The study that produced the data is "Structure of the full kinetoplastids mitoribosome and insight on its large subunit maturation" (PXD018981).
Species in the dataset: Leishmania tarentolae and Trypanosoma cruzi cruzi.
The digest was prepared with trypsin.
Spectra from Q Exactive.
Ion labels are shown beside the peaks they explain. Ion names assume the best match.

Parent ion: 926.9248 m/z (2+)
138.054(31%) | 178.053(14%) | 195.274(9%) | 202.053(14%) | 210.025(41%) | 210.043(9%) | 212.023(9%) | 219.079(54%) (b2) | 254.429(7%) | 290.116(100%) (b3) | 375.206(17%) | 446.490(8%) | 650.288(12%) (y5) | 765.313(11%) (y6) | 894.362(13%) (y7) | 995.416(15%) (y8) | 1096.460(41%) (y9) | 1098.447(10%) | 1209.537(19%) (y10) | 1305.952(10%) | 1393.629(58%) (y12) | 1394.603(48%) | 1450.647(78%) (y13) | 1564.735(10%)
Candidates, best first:
#1 AM(+15.99)ALGPSLTTEDEMQSR, probability 99%
Chemical formula: C74H125N21O30S2 | Calculated monoisotopic mass: 1851.8343 Da | Intensity explained: 63% | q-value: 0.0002 | Measured neutral mass: 1851.835 Da | Order not shown by the fragments: A1-M2, P6-S7, E13-R17